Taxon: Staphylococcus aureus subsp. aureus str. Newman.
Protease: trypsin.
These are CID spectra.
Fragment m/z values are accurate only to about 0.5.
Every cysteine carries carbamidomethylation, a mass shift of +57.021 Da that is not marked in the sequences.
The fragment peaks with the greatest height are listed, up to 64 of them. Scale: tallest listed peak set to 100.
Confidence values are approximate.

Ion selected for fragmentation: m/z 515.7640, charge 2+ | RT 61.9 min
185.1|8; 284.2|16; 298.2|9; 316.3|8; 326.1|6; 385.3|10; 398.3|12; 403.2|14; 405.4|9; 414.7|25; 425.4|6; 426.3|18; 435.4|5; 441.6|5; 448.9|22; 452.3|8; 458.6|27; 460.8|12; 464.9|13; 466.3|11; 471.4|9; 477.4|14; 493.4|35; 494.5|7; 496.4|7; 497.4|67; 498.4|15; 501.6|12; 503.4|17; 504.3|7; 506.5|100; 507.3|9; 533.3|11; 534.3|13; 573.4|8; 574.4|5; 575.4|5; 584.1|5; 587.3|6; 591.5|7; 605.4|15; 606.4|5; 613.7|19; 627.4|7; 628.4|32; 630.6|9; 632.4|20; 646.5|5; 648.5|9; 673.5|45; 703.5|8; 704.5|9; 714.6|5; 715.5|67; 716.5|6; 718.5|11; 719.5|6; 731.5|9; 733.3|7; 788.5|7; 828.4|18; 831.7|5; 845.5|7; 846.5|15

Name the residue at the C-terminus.
R, arginine.

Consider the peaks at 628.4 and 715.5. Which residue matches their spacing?
For a gap of 87.1, the match is serine (S), with residue mass 87.0.

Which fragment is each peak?
precursor-H2O++ (506.5), y4 (497.4), y6 (715.5), y5 (628.4), y7 or b8-H2O (828.4), y3 (426.3), b8 (846.5), b6 (605.4), y4 iso1 (498.4), b4 (403.2), b5 (534.3), b4-H2O (385.3), b3-H2O or y2 (298.2), b3 (316.3), b7 (733.3), b6-H2O (587.3), b6 iso1 (606.4)

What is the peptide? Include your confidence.
SDLSMAQLR[Label:13C(6)15N(4)] (prob. 99%)

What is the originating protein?
Pyrroline-5-carboxylate reductase (proC, Q99TZ0), residues 217 to 225.